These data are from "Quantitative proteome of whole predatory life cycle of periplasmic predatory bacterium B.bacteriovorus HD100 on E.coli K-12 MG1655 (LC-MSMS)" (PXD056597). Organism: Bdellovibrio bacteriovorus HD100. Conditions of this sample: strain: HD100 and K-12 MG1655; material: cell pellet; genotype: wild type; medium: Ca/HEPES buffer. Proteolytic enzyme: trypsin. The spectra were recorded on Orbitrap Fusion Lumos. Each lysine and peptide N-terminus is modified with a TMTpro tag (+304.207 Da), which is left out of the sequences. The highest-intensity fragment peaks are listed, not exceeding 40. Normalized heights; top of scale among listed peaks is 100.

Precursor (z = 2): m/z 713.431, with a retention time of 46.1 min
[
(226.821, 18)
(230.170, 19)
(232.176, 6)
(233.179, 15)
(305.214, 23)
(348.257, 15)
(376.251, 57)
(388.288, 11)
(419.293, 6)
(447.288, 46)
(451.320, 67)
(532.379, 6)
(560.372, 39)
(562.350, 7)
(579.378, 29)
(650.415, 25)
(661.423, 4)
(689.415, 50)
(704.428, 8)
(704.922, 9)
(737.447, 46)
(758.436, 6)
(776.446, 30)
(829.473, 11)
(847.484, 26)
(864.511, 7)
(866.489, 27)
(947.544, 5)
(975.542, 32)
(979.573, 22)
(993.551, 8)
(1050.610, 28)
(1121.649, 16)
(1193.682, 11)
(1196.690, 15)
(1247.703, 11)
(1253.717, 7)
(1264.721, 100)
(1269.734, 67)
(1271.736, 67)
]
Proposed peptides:
1. AALESAQK	almost certain, 99%
Chemical formula: C50[13C]14H110N12[15N]4O19; Calculated mass: 1424.8484 Da; Protein's organism: Bdellovibrio bacteriovorus; Order taken from the database: none
Interpreted peaks: 451.32 is y1; 579.38 is y2; 650.42 is y3; 737.45 is y4; 866.49 is y5; 979.57 is y6; 1050.61 is y7; 376.25 is b1; 447.29 is b2; 560.37 is b3; 689.42 is b4; 776.45 is b5; 847.48 is b6; 975.54 is b7; 562.35 is y2-NH3; 758.44 is b5-H2O; 829.47 is b6-H2O; 348.26 is a1; 419.29 is a2; 532.38 is a3; 661.42 is a4; 947.54 is a7; 704.43 is precursor-H2O++; 704.92 is precursor-NH3++; 305.21 is cleaved tag